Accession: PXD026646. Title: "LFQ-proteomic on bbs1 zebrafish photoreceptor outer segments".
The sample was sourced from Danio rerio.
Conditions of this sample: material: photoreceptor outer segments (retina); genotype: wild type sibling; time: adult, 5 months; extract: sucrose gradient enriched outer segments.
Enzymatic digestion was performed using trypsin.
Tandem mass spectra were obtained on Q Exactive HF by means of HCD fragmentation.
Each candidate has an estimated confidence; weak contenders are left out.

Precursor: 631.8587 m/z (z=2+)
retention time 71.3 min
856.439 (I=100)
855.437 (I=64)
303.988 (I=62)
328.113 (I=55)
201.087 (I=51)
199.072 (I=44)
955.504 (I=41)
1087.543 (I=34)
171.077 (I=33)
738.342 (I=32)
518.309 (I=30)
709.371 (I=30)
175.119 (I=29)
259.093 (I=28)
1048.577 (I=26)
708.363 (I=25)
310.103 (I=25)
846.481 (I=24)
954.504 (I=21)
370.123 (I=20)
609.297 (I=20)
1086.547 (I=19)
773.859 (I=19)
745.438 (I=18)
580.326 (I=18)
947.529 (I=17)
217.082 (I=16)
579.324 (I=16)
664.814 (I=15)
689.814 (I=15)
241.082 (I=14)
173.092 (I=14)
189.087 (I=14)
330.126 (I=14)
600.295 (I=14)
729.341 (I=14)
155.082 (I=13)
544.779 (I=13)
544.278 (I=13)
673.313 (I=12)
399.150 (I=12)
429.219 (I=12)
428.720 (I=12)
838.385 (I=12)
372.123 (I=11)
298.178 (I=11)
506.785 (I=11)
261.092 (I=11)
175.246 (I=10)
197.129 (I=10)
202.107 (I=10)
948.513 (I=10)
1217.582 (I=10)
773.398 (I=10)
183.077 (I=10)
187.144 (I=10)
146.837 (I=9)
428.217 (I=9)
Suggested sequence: LTTTTNLPFVR (90%)
Calculated monoisotopic mass: 1261.7030 Da; Precursor mass error: -0.2 ppm; Organism: Danio rerio
Fragment matches: y1 (175.12), y4 (518.31), y6 (745.44), y7 (846.48), y8 (947.53), y9 (1048.58), b2-H2O (197.13), b3-H2O (298.18), a2 (187.14)
Looks chimeric with: ESEAEEEMVFEEFKR, 3+, precursor 630.28. Ions: b2 (217.08), y4 (579.32), y5 (708.36), y6 (855.44), y7 (954.50)